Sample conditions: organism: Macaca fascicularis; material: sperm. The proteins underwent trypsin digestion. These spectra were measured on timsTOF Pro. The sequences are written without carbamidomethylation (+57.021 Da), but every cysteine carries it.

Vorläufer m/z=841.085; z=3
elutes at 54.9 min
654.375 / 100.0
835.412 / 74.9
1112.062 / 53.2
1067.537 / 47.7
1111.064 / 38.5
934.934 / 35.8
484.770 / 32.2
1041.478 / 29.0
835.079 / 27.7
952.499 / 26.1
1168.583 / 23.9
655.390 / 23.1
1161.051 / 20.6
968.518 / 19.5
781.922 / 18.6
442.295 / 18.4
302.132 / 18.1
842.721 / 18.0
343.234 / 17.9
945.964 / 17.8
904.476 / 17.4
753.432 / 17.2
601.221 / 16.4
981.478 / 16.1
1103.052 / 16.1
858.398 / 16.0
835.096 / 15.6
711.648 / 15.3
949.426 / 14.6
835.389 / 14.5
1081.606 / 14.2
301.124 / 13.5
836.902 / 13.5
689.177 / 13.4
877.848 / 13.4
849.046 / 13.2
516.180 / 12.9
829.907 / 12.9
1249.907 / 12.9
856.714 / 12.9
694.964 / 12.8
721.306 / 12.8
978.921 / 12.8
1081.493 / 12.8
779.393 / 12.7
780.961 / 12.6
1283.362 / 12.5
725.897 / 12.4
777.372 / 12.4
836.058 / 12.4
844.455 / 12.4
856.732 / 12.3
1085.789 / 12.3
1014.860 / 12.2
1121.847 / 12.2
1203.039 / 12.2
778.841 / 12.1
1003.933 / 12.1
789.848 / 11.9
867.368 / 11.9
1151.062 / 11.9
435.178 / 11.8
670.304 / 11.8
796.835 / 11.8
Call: WNSTEVNELHETLQSVPDVPVK
Chance of being right: 90%
Bonds covered: 10 of 21
Residues the ladder does not order: W1-N2, T4-E5, V6-E11, Q14-S15, P17-D18, P20-K22
Matched peaks:
654.375 / 100.0 = y6
835.412 / 74.9 = parent-NH3³⁺
1112.062 / 53.2 = unknown
1067.537 / 47.7 = y19²⁺
1111.064 / 38.5 = y20²⁺
934.934 / 35.8 = unknown
484.770 / 32.2 = y9²⁺
1041.478 / 29.0 = unknown
835.079 / 27.7 = parent-H2O³⁺
952.499 / 26.1 = y17²⁺
1168.583 / 23.9 = unknown
655.390 / 23.1 = unknown
1161.051 / 20.6 = unknown
968.518 / 19.5 = y9
781.922 / 18.6 = unknown
442.295 / 18.4 = y4
302.132 / 18.1 = unknown
842.721 / 18.0 = unknown
343.234 / 17.9 = y3
945.964 / 17.8 = unknown
904.476 / 17.4 = unknown
753.432 / 17.2 = y7
601.221 / 16.4 = b5-NH3
981.478 / 16.1 = unknown
1103.052 / 16.1 = unknown
858.398 / 16.0 = unknown
835.096 / 15.6 = unknown
711.648 / 15.3 = unknown
949.426 / 14.6 = unknown
835.389 / 14.5 = unknown
1081.606 / 14.2 = y10
301.124 / 13.5 = b2
836.902 / 13.5 = unknown
689.177 / 13.4 = unknown
877.848 / 13.4 = unknown
849.046 / 13.2 = unknown
516.180 / 12.9 = unknown
829.907 / 12.9 = unknown
1249.907 / 12.9 = unknown
856.714 / 12.9 = unknown
694.964 / 12.8 = unknown
721.306 / 12.8 = unknown
978.921 / 12.8 = unknown
1081.493 / 12.8 = b19-NH3²⁺
779.393 / 12.7 = unknown
780.961 / 12.6 = unknown
1283.362 / 12.5 = unknown
725.897 / 12.4 = unknown
777.372 / 12.4 = b13²⁺
836.058 / 12.4 = unknown
844.455 / 12.4 = unknown
856.732 / 12.3 = unknown
1085.789 / 12.3 = unknown
1014.860 / 12.2 = unknown
1121.847 / 12.2 = unknown
1203.039 / 12.2 = unknown
778.841 / 12.1 = unknown
1003.933 / 12.1 = unknown
789.848 / 11.9 = unknown
867.368 / 11.9 = unknown
1151.062 / 11.9 = unknown
435.178 / 11.8 = unknown
670.304 / 11.8 = b11²⁺
796.835 / 11.8 = unknown